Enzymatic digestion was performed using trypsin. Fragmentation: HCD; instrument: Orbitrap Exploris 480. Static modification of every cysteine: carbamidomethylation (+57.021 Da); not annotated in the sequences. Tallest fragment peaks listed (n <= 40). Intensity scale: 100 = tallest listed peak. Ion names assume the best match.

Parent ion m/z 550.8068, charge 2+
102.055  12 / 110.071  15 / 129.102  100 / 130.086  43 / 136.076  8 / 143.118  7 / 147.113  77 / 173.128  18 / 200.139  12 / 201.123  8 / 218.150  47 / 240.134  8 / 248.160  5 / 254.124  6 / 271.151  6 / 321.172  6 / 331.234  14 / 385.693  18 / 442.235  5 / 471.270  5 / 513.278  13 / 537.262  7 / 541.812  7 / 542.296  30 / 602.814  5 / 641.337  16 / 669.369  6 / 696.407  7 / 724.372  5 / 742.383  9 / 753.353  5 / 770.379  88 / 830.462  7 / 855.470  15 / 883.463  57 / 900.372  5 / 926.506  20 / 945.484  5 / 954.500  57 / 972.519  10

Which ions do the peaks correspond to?
147.113	y1 +K
218.150	y2 +A
331.234	y3 +L
830.462	y7
271.151	b2 +NR
513.278	b4 +LE
641.337	b5 +Q
321.172	b5++
770.379	b6 +E
385.693	b6++
883.463	b7 +L
442.235	b7++
954.500	b8 +A
129.102	y1-H2O
130.086	y1-NH3
200.139	y2-H2O
201.123	y2-NH3
254.124	b2-NH3
753.353	b6-NH3
742.383	a6
855.470	a7
926.506	a8
542.296	precursor-NH3++
102.055	immonium E

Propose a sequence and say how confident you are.
NRLEQELAK
Confidence: 99%